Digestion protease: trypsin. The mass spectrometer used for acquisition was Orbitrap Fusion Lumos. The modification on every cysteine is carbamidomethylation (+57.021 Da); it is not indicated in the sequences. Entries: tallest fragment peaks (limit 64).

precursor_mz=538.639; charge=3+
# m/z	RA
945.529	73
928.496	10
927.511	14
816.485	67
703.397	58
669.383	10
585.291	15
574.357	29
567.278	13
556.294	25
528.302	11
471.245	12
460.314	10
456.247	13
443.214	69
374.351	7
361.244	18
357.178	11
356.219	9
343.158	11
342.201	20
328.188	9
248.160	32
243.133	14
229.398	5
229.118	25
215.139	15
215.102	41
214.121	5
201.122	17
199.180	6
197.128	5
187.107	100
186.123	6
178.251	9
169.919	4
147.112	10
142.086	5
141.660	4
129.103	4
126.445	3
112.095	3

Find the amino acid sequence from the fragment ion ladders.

Charge 3+ and m/z 538.639 put the neutral mass of the precursor at 1612.895 Da.

Series: y; read from: C-terminus; start: water plus a proton (19.018):
y1 147.112: +128.094 = K
y2 248.160: +101.048 = T
y3 361.244: +113.084 = L/I
y4 460.314: +99.070 = V
y5 574.357: +114.043 = N
y6 703.397: +129.040 = E
y7 816.485: +113.088 = L/I
y8 945.529: +129.044 = E
Delta mass, final y ion to intact peptide (MH+): 668.37 = unidentified residues

b fragments, read from the N-terminus, starting with one proton (1.007):
b2 215.102: +214.095 = a gap that may be D + V (this step gives no order)
b3 328.188: +113.086 = L/I
b4 443.214: +115.026 = D
b5 556.294: +113.080 = L/I
b6 669.383: +113.089 = L/I

Putting the steps together: <214.095>LDLLELENVLTK. This is not a full sequence. Leu and Ile weigh the same, so both are written L.

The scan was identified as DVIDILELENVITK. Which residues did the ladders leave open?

DV weighs 214.095, for the gap of 214.095.
Total: 1612.892 Da calculated, 1612.895 Da from the precursor.

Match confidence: 0.99
Peaks accounted for: 147.112 (y1); 248.160 (y2); 361.244 (y3); 460.314 (y4); 574.357 (y5); 703.397 (y6); 816.485 (y7); 945.529 (y8); 215.102 (b2); 328.188 (b3); 443.214 (b4); 556.294 (b5); 669.383 (b6); 129.103 (y1-H2O); 927.511 (y8-H2O); 928.496 (y8-NH3); 187.107 (a2); 528.302 (a5); 186.123 (int. NV-CO); 197.128 (int. IT-H2O); 201.122 (int. ID-CO); 214.121 (int. NV); 215.139 (int. IT); 229.118 (int. ID); 243.133 (int. LE); 342.201 (int. IDI); 343.158 (int. ENV); 356.219 (int. ILE); 357.178 (int. LEN); 456.247 (int. LENV); 471.245 (int. DILE)